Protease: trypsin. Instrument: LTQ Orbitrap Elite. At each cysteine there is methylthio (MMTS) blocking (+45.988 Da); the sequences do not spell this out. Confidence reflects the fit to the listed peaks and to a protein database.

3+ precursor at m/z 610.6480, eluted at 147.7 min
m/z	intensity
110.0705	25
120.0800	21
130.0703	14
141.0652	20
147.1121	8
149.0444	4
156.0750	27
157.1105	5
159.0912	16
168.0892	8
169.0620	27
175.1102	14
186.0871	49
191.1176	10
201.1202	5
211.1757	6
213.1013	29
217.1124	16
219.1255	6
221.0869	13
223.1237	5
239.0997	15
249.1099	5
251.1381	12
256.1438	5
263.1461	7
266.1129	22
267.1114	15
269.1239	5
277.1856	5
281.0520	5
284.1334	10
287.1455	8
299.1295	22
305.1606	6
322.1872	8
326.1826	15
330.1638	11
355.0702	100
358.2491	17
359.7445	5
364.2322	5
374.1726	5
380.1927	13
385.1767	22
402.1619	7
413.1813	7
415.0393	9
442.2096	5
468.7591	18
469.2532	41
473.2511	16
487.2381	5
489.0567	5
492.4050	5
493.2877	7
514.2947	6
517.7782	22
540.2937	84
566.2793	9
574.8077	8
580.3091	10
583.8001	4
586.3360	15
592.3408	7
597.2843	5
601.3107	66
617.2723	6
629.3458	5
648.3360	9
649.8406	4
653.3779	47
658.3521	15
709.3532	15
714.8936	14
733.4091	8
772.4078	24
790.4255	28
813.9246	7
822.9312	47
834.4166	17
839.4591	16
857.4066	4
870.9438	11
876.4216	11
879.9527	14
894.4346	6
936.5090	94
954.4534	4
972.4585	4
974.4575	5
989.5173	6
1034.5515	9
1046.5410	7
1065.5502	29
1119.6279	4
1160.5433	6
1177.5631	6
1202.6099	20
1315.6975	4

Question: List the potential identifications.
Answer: {"ANTDILHEPWLAFFR": 0.99}

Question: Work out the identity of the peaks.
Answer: {"y2+": 322.1872, "y3+": 469.2532, "y4+": 540.2937, "y5+": 653.3779, "y6+": 839.4591, "y7+": 936.5090, "y7++": 468.7591, "y8+": 1065.5502, "y9+": 1202.6099, "y10+": 1315.6975, "y10++": 658.3521, "y11++": 714.8936, "y12++": 772.4078, "y13++": 822.9312, "y14++": 879.9527, "b2+": 186.0871, "b4+": 402.1619, "b8+": 894.4346, "b10+": 1177.5631, "y1-H2O+": 157.1105, "y2-NH3+": 305.1606, "y10-NH3++": 649.8406, "y13-H2O++": 813.9246, "y14-H2O++": 870.9438, "b2-NH3+": 169.0620, "b3-H2O+": 269.1239, "b8-H2O+": 876.4216, "b9-NH3+": 974.4575, "b9-H2O++": 487.2381, "b10-NH3+": 1160.5433, "int HE": 267.1114, "int TDI": 330.1638, "int ILH": 364.2322, "int LHE": 380.1927, "int EPW": 413.1813, "immonium H": 110.0705, "immonium F": 120.0800, "immonium W": 159.0912}

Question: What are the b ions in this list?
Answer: b2, b4, b8 and b10.

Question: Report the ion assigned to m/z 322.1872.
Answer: Ion: y2+. m/z: 322.1872. Corresponds to the last 2 residues (FR), charge 1+.

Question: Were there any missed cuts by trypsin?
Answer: None.